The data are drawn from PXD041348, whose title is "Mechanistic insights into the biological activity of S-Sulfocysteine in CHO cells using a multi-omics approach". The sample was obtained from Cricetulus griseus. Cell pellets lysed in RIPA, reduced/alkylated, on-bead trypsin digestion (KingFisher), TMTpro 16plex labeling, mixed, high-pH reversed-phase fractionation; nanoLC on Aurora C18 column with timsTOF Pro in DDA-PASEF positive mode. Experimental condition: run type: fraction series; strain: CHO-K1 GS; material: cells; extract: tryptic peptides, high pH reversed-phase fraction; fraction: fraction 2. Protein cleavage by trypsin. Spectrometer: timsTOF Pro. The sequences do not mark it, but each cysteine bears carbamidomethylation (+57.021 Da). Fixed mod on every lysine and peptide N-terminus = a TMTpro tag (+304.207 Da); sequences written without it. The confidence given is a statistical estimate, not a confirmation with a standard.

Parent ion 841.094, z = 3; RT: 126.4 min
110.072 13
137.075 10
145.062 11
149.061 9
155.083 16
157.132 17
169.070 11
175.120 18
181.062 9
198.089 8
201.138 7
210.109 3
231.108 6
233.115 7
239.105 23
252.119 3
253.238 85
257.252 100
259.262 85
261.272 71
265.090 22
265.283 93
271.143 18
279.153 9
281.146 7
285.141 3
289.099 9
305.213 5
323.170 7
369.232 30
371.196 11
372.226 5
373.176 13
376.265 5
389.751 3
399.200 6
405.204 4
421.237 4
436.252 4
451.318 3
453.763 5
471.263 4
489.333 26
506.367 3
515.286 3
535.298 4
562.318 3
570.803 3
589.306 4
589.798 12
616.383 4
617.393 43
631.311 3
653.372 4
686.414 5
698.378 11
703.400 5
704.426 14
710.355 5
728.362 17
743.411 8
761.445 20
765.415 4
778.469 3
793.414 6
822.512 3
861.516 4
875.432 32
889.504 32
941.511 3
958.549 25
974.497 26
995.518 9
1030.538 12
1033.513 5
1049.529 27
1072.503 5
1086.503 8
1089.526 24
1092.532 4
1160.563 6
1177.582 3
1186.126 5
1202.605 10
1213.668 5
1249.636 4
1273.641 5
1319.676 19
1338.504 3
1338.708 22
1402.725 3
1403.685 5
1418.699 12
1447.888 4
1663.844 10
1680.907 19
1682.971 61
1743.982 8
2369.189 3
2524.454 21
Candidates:
* ALQSGQCAGAALDVFTEEPPR (confidence 99%)
PTMs: only the fixed ones | Formula: C102[13C]7H174N28[15N]2O36S | Theoretical neutral mass: 2520.2603 Da | Intensity explained: 25% | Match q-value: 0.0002 | Source protein: D-3-phosphoglycerate dehydrogenase (Phgdh, G3HP75)
Peak assignments:
617.39 → b_3
889.50 → b_6
875.43 → y_7
1049.53 → b_7
489.33 → b_2
974.50 → y_8
1089.53 → y_9
761.45 → b_5
1319.68 → b_11
175.12 → y_1
728.36 → y_6
704.43 → b_4
1202.61 → y_10
289.10 → CAG internal
1160.56 → b_9-NH3
1273.64 → y_11
1072.50 → y_9-NH3
305.21 → tag ion
686.41 → b_4-H2O
710.36 → y_6-H2O
861.52 → a_6
1177.58 → b_9